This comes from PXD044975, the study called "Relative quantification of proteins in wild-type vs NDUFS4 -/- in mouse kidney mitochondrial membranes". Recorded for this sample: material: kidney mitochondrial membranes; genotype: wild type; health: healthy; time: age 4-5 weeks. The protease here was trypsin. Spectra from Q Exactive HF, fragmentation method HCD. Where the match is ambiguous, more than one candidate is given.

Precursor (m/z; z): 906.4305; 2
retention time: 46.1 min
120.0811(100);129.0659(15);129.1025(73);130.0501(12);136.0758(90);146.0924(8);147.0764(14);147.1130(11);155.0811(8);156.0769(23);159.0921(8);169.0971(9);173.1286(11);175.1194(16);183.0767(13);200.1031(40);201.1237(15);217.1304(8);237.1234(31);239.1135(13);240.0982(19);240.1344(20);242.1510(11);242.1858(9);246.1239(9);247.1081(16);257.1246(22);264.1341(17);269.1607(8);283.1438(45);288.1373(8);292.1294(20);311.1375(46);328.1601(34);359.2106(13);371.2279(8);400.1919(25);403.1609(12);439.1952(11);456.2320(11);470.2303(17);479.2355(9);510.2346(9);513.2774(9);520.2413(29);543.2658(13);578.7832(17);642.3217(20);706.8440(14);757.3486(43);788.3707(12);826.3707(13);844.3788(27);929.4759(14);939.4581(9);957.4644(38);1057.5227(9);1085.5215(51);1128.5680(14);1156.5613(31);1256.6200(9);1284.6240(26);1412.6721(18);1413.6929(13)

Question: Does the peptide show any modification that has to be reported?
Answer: None to report.

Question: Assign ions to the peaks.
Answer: 237.12: y2 +FA, 400.19: b3 +RQD, 513.28: b4 +L, 642.32: b5 +E, 757.35: b6 +D, 844.38: b7 +S, 957.46: b8 +L, 479.24: b8(2+), 1085.52: b9 +Q, 543.27: b9(2+), 1156.56: b10 +A, 578.78: b10(2+), 1284.62: b11 +Q, 1412.67: b12 +Q, 706.84: b12(2+), 788.37: b13(2+) +Y, 510.23: y4-18, 826.37: b7-18, 939.46: b8-18, 470.23: b8-18(2+), 1057.52: a9, 1128.57: a10, 1256.62: a11, 173.13: int(SL-28), 200.10: int(QA), 201.12: int(SL), 242.15: int(LQ), 257.12: int(QQ), 264.13: int(QY-28), 283.14: int(YF-28), 292.13: int(QY), 311.14: int(YF), 328.16: int(QAQ), 439.20: int(QYF), 120.08: F immonium, 136.08: Y immonium

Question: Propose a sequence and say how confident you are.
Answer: RQDLEDSLQAQQYFA
Certainty: 0.99

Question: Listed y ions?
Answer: y2.

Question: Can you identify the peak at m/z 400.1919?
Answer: The signal at m/z 400.1919 corresponds to b3, namely the first 3 residues (RQD), charge 1+.

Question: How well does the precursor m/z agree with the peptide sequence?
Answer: Calculation gives m/z 906.4316, hence an error of -1.2 ppm.